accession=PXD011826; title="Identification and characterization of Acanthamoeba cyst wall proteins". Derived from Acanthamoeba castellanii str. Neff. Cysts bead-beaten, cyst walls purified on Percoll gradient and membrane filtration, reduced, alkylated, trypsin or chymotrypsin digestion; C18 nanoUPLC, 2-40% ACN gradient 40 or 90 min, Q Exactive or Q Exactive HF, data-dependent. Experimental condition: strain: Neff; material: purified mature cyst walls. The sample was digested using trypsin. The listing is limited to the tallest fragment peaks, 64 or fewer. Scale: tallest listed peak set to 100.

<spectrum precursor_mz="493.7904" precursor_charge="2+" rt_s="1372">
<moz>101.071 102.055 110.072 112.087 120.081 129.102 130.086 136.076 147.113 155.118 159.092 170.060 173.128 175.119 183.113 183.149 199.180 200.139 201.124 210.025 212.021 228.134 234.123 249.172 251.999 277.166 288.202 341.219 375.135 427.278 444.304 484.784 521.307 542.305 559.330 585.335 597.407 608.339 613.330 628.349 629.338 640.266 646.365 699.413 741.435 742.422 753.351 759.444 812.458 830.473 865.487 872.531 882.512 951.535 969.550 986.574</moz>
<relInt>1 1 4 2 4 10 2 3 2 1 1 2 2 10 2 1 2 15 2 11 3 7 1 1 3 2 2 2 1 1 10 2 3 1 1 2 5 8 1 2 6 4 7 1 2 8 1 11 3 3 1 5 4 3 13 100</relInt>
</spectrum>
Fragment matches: 175.12 y1 | 444.30 y3 | 559.33 y4 | 646.37 y5 | 759.44 y6 | 872.53 y7 | 228.13 b2 | 341.22 b3 | 812.46 b7 | 427.28 y3-NH3 | 542.31 y4-NH3 | 628.35 y5-H2O | 629.34 y5-NH3 | 741.44 y6-H2O | 742.42 y6-NH3 | 200.14 a2 | 484.78 precursor-H2O 2+ | 986.57 precursor | 112.09 imm(R-NH3)
Possible sequences:
#1 NLLSDIRR - 0.98
Mods: none | Calculated monoisotopic mass: 985.5669 Da | Bond coverage: 6 of 7 | Organism: Acanthamoeba castellanii | Neutral mass: 985.566 Da | Cleavage: one end was not made by the enzyme | Order not shown by the fragments: I6-R7